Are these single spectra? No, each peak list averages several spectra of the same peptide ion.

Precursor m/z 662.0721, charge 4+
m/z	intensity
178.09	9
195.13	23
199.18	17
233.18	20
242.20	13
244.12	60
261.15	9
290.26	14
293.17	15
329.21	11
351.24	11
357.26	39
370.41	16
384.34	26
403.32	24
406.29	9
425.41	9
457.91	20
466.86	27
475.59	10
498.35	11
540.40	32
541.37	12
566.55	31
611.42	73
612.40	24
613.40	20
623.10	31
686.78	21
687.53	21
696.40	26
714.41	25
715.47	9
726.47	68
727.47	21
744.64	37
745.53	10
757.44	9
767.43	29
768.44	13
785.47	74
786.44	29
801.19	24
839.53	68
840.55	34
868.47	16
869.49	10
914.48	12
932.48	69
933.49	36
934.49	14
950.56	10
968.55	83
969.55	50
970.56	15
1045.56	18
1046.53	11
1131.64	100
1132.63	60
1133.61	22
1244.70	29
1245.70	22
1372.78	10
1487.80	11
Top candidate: GHGVFDTAM[+15.9949]ILDGALYELDAHLDR 0.99
Mods: oxidation on M9 | Calculated monoisotopic mass: 2644.2592 Da | Share of listed intensity explained: 75%
Fragment matches: {"290.26": "y2", "403.32": "y3", "540.40": "y4", "611.42": "y5", "726.47": "y6", "839.53": "y7", "968.55": "y8", "1131.64": "y9", "566.55": "y9++", "1244.70": "y10", "623.10": "y10++", "1372.78": "y12", "1487.80": "y13", "744.64": "y13++", "801.19": "y14++", "195.13": "b2", "351.24": "b4", "498.35": "b5", "714.41": "b7", "785.47": "b8", "932.48": "b9", "466.86": "b9++", "1045.56": "b10", "950.56": "y8-H2O", "696.40": "b7-H2O", "767.43": "b8-H2O", "914.48": "b9-H2O", "757.44": "a8", "541.37": "y4 iso1", "612.40": "y5 iso1", "715.47": "b7 iso1", "727.47": "y6 iso1", "768.44": "b8-H2O iso1", "786.44": "b8 iso1", "840.55": "y7 iso1", "933.49": "b9 iso1", "969.55": "y8 iso1", "1046.53": "b10 iso1", "1132.63": "y9 iso1", "1245.70": "y10 iso1"}

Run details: Species: Zea mays. Fragment ions were generated by HCD. The fragment scans are low resolution (about ±0.5 m/z).